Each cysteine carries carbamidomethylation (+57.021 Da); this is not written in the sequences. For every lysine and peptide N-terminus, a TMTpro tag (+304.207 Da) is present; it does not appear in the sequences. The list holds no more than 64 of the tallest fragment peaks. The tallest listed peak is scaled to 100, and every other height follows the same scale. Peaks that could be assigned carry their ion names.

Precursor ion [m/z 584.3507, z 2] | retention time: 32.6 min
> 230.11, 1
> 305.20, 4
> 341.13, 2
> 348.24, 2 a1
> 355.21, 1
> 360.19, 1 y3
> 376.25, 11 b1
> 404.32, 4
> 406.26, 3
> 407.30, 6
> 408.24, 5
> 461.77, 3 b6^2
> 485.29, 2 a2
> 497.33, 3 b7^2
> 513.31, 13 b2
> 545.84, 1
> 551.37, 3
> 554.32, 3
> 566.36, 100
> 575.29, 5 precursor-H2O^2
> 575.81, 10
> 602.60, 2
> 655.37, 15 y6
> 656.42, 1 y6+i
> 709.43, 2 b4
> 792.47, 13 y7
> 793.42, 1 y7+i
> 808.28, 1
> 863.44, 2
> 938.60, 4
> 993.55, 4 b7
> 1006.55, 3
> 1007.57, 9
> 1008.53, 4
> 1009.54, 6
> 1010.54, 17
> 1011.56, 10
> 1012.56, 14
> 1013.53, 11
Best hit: AHPVVNAR - 0.99
PTMs: only the fixed ones
Molecular formula: C45[13C]7H87N15[15N]2O13
Calculated mass: 1166.6845 Da
Precursor mass error: +2.0 ppm
From protein: Dihydrolipoamide acetyltransferase component of pyruvate dehydrogenase complex (KY5_2166, A0A291Q6W9)
Location: 425-432
Taxon: Streptomyces formicae
Order not fixed by the main ion series: P3-V4

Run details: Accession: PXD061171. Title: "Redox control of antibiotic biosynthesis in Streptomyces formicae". Taxonomy: Streptomyces formicae. Sample conditions: material: whole-cell biomass; medium: SFM agar; time: 5 days growth. Protease used: trypsin. Fragmentation by CID; spectra measured on Orbitrap Eclipse. Fragments were measured at unit resolution, so match them within 0.5 m/z.